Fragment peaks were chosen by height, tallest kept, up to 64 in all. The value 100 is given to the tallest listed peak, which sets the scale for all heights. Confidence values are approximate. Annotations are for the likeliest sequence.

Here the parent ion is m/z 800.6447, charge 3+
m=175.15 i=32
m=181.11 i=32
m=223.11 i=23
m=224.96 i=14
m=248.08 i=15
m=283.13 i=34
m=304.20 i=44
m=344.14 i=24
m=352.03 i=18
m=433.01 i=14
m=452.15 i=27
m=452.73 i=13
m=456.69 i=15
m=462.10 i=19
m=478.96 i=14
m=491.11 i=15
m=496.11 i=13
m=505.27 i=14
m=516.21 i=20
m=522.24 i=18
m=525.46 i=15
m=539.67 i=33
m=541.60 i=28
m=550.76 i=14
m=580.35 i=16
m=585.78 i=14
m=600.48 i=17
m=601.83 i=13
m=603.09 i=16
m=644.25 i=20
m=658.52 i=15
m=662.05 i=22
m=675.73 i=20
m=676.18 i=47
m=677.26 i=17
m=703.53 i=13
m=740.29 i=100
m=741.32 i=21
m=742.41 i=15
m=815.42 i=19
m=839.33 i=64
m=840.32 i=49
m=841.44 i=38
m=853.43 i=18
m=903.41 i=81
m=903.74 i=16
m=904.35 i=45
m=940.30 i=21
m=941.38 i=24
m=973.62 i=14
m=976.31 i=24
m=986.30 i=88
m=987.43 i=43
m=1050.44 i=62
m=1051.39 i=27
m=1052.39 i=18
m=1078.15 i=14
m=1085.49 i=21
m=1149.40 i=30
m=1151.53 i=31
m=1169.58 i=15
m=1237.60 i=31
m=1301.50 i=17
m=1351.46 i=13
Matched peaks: {"175.15": "y1 +R", "304.20": "y2 +E", "580.35": "y4 +M[Oxidation]E", "740.29": "y5 +C[Carbamidomethyl]", "903.41": "y6 +Y", "1050.44": "y7 +F", "853.43": "b7", "940.30": "b8 +S", "550.76": "b9++ +C[Carbamidomethyl]", "676.18": "b11++ +SY", "741.32": "y5 13C", "1051.39": "y7 13C"}
Proposed peptide: VN[Deamidated]HKEEDSC[Carbamidomethyl]SYFYC[Carbamidomethyl]M[Oxidation]EER
P(correct): 95%
Mass error: -0.7 ppm
Cleavages seen: 9 of 17
From protein: Murinoglobulin-1 (Mug1, P28665)
Residues: 413-430
Taxon: Mus musculus

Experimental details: In terms of species, the sample is from Mus musculus. Digest: trypsin. Fragment masses are of low resolution, good to about 0.5 m/z.